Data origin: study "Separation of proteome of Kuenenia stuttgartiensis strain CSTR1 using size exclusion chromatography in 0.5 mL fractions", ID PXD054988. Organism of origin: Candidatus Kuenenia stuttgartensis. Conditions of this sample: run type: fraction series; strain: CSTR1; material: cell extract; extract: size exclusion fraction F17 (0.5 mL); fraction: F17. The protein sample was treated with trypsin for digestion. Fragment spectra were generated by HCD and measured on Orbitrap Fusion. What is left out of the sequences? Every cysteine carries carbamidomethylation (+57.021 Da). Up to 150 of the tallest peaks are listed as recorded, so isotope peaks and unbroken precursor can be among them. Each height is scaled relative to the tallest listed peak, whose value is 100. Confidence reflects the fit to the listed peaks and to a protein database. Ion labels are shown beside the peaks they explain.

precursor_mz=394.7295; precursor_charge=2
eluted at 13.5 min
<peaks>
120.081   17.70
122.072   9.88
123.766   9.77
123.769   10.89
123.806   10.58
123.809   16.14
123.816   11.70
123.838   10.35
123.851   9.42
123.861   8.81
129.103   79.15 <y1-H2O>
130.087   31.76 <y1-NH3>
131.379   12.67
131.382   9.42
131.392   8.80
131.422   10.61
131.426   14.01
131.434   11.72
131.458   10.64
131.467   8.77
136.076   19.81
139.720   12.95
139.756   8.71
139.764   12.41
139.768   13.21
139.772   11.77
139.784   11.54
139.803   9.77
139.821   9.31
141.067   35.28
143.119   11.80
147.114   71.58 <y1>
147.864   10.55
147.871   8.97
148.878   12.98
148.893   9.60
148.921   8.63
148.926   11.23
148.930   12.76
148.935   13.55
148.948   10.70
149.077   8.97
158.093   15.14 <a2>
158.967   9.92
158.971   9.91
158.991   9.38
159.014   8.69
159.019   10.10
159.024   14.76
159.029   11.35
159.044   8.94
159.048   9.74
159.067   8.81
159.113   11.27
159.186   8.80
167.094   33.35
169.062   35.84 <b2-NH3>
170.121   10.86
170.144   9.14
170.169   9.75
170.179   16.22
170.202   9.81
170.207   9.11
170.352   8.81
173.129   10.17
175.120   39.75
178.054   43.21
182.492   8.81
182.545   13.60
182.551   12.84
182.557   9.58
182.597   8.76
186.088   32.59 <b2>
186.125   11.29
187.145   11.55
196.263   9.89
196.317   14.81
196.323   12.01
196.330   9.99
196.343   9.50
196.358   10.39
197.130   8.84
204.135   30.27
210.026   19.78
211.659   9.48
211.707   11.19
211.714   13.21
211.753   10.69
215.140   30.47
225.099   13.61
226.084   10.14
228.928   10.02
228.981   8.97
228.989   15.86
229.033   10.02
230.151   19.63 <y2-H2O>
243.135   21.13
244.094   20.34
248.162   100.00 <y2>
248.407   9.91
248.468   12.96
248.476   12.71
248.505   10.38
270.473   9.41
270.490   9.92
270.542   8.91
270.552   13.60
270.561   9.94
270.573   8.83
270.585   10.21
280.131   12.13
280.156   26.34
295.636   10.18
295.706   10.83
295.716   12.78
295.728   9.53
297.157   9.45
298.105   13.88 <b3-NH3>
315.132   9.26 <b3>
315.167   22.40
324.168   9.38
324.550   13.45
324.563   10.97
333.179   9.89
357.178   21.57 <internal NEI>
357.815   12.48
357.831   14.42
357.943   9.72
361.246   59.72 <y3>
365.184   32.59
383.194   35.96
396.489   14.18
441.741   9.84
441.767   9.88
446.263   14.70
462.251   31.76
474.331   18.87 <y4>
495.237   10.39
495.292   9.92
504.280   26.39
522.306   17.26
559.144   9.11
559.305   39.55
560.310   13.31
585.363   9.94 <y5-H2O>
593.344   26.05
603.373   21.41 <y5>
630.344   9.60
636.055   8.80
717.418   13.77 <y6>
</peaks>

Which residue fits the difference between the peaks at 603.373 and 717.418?
With a residue mass of 114.043, asparagine (N) matches the gap of 114.045.

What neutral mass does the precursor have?
With 1.00728 as the proton mass, (m/z − 1.00728) × 2 = 787.444 Da.

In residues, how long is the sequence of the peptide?
It contains 7 residues.

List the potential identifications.
ANEIITK (prob. 0.99)

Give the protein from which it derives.
Translation initiation factor IF-2 (infB, Q1Q1G5, Kuenenia stuttgartiensis), residues 176 to 182.